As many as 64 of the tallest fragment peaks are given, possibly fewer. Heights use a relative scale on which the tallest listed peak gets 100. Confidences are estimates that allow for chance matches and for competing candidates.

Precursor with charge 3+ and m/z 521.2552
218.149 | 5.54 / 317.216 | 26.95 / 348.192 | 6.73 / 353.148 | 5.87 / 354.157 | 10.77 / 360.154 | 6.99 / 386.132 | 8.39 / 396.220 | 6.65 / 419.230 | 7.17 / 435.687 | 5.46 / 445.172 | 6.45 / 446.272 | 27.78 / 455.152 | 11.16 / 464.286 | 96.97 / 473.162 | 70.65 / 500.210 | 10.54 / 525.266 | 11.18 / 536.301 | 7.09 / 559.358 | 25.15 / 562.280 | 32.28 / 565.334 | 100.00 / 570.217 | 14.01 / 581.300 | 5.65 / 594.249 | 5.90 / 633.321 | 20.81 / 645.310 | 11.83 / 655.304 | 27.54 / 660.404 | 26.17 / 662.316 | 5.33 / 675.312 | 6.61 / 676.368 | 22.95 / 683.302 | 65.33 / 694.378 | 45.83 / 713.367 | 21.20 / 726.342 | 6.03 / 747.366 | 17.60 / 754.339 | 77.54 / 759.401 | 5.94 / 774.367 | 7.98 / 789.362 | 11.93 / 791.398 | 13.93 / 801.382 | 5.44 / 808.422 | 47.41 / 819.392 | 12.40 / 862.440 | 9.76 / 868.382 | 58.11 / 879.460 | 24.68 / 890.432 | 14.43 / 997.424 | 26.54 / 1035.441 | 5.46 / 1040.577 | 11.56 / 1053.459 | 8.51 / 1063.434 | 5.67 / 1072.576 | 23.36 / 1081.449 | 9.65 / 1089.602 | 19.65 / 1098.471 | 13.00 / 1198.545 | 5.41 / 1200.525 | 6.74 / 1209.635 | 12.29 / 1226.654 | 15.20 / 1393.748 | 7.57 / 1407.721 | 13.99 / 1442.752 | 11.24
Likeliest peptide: C[Cysteinyl]LHPLANETFVAK - 85%
PTMs: cysteinylation on C1
Molecular formula: C68H108N18O20S2
Explained intensity: 69%
Cleavages seen: 10 of 12
From protein: Four and a half LIM domains protein 1 (FHL1, Q13642)
Residues: 71-83
Organism: Homo sapiens
Residues whose order the peaks leave open: C1-L2, A12-K13
Matched peaks:
218.149 | 5.54 y2 / 317.216 | 26.95 y3 / 348.192 | 6.73 TFV internal / 353.148 | 5.87 unknown / 354.157 | 10.77 unknown / 360.154 | 6.99 unknown / 386.132 | 8.39 unknown / 396.220 | 6.65 unknown / 419.230 | 7.17 TFVA internal / 435.687 | 5.46 unknown / 445.172 | 6.45 a3 / 446.272 | 27.78 unknown / 455.152 | 11.16 b3-H2O / 464.286 | 96.97 y4 / 473.162 | 70.65 b3 / 500.210 | 10.54 unknown / 525.266 | 11.18 PLANE internal / 536.301 | 7.09 y10-H2O²⁺ / 559.358 | 25.15 unknown / 562.280 | 32.28 unknown / 565.334 | 100.00 y5 / 570.217 | 14.01 b4 / 581.300 | 5.65 unknown / 594.249 | 5.90 unknown / 633.321 | 20.81 unknown / 645.310 | 11.83 unknown / 655.304 | 27.54 a5 / 660.404 | 26.17 unknown / 662.316 | 5.33 unknown / 675.312 | 6.61 unknown / 676.368 | 22.95 y6-H2O / 683.302 | 65.33 b5 / 694.378 | 45.83 y6 / 713.367 | 21.20 unknown / 726.342 | 6.03 a6 / 747.366 | 17.60 unknown / 754.339 | 77.54 b6 / 759.401 | 5.94 unknown / 774.367 | 7.98 unknown / 789.362 | 11.93 unknown / 791.398 | 13.93 y7-NH3 / 801.382 | 5.44 unknown / 808.422 | 47.41 y7 / 819.392 | 12.40 unknown / 862.440 | 9.76 y8-NH3 / 868.382 | 58.11 b7 / 879.460 | 24.68 y8 / 890.432 | 14.43 unknown / 997.424 | 26.54 b8 / 1035.441 | 5.46 unknown / 1040.577 | 11.56 unknown / 1053.459 | 8.51 unknown / 1063.434 | 5.67 unknown / 1072.576 | 23.36 y10-NH3 / 1081.449 | 9.65 b9-NH3 / 1089.602 | 19.65 y10 / 1098.471 | 13.00 b9 / 1198.545 | 5.41 unknown / 1200.525 | 6.74 unknown / 1209.635 | 12.29 y11-NH3 / 1226.654 | 15.20 y11 / 1393.748 | 7.57 unknown / 1407.721 | 13.99 unknown / 1442.752 | 11.24 unknown

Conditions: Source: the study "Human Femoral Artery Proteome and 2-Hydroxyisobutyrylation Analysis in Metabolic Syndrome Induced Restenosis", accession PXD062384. The sample material stems from Homo sapiens. Enzyme: trypsin. The mass spectrometer was timsTOF Pro. Note that fragments of known charge are reported as if singly charged.